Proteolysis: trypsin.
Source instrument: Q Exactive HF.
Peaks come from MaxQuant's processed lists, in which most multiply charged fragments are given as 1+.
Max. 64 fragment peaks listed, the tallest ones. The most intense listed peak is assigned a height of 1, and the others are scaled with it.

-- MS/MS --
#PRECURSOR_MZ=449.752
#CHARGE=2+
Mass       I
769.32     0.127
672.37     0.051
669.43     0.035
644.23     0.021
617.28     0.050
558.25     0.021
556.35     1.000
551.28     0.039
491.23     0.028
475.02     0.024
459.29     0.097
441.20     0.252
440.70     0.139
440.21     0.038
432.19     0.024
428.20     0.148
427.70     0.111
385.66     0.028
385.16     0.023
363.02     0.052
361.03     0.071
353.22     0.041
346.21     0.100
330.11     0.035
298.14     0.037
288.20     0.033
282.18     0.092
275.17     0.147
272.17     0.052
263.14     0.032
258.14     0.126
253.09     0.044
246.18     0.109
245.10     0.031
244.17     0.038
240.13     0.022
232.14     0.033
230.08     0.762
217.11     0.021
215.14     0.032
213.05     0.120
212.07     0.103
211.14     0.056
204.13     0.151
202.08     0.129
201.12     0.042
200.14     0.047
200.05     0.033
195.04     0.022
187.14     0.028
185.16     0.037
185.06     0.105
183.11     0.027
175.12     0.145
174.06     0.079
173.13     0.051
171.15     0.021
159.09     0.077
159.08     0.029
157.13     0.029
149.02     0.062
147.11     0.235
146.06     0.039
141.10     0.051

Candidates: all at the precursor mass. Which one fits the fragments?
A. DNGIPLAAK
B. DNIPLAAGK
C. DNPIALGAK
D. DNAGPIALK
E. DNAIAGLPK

It is B, DNIPLAAGK. Ion types: b and y; matched: 3 for A, 8 for B, 5 for C, 3 for D and 4 for E.

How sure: 0.99
Fragment assignments:
- 147.11: y_1
- 202.08: a_2
- 204.13: y_2
- 211.14: IP internal
- 212.07: b_2-H2O
- 213.05: b_2-NH3
- 230.08: b_2
- 258.14: y_3-NH3
- 275.17: y_3
- 282.18: PLA internal
- 346.21: y_4
- 353.22: PLAA internal
- 459.29: y_5
- 556.35: y_6
- 669.43: y_7